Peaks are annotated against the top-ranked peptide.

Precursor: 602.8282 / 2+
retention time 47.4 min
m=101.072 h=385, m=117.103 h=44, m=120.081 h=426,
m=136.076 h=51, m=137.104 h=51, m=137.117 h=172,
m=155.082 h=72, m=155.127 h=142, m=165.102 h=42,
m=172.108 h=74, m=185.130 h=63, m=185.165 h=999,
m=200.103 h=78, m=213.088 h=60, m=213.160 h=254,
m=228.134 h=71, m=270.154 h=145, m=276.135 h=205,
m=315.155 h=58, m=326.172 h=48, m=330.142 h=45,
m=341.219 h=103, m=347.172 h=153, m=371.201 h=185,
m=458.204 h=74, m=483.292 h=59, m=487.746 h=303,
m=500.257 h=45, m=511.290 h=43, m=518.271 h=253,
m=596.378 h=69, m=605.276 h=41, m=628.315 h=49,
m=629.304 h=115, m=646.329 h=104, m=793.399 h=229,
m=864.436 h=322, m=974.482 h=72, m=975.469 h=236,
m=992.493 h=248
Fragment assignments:
a2	185.17
imm(F)	120.08
imm(Q)	101.07
y7	864.44
y8-H2O 2+	487.75
b2	213.16
y4	518.27
y8	992.49
y8-NH3	975.47
y6	793.40
internal FQ	276.14
y3	371.20
y1-H2O	137.12
internal QAF	347.17
y2	270.15
y1	155.13
y5-NH3	629.30
y5	646.33
b3	341.22
internal QA	200.10
internal QA-CO	172.11
y8-H2O	974.48
internal VQ	228.13
y5-NH3 2+	315.16
y5-H2O	628.32
y4-H2O	500.26
Peptide: LVQAFQFTDK[Label:13C(6)15N(2)] 99%
Mods: a heavy SILAC label on K10
Calculated mass: 1203.6379 Da
Backbone bonds with an ion: 8 of 9
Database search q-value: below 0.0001
Precursor neutral mass: 1203.642 Da
Stretches of unproven order: L1-V2

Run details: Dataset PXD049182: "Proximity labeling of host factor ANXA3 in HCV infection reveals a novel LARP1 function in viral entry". The study looks for host proteins near annexin A3 (ANXA3) in hepatitis C virus-infected hepatoma cells, using BioID2 proximity labeling with SILAC quantification. ANXA3-BioID2 or BioID2-only cells, HCV-infected or uninfected, were biotin-labeled. Sample details: organism: Homo sapiens; hepatitis C virus; strain: Huh7.5; material: cell lysate streptavidin pull-down; extract: biotinylated proteins, streptavidin enrichment, in-gel trypsin digest. Digestion: trypsin. Data were collected with HCD fragmentation on Q Exactive.